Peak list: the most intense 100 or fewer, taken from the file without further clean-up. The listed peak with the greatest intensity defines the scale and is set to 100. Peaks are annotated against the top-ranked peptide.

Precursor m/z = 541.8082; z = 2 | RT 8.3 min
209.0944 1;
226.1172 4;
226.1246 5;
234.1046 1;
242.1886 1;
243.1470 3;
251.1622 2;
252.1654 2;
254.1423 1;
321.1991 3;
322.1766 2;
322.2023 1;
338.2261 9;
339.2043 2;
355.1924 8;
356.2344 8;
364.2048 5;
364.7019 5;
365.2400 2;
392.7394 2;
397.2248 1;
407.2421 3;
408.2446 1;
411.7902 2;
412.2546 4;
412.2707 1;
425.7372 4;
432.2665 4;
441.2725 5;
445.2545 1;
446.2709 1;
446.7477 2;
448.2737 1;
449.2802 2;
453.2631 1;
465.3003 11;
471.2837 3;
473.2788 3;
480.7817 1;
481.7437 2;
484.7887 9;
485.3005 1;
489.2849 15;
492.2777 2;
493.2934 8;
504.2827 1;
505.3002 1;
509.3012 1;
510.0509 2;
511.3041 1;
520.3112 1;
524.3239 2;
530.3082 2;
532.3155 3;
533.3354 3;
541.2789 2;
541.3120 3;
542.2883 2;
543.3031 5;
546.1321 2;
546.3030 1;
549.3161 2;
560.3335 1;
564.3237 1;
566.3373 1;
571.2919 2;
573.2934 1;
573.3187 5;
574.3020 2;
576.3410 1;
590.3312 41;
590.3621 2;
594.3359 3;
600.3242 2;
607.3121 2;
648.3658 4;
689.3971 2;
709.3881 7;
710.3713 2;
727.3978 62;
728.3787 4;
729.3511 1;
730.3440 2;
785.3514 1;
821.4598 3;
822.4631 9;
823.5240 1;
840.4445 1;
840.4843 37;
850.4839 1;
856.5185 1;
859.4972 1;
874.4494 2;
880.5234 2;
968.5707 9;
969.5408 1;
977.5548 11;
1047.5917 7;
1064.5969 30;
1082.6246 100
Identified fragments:
- y4, 432.2665
- y5 +G, 489.2849
- y6 +T, 590.3312
- y7 +H, 727.3978
- y7++, 364.2048
- y8 +L, 840.4843
- y9 +K, 968.5707
- y9++, 484.7887
- b2 +NK, 243.1470
- b3 +L, 356.2344
- b4 +H, 493.2934
- b5 +T, 594.3359
- b8 +GGL, 821.4598
- y6-NH3, 573.2934
- y7-H2O, 709.3881
- y7-NH3, 710.3713
- y7-H2O++, 355.1924
- y8-H2O, 822.4631
- b2-NH3, 226.1172
- b3-H2O, 338.2261
- b3-NH3, 339.2043
- b5-H2O, 576.3410
- a4, 465.3003
- int. KL, 242.1886
Proposed sequence: NKLHTGGLSR
P(correct): 0.99
Alternatives: n/a
Mods: none
Monoisotopic mass: 1081.5992 Da
Matched intensity: 47%
Precursor neutral mass: 1081.602 Da

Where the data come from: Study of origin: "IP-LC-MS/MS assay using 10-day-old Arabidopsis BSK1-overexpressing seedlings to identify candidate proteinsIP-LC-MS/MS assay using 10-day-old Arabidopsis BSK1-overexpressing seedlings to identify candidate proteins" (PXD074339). The sample was obtained from Arabidopsis thaliana. The study seeks proteins that interact with the kinase BSK1 in Arabidopsis. The peptides come from proteins digested with trypsin. The mass spectrometer used was timsTOF Pro, with CID as the fragmentation method.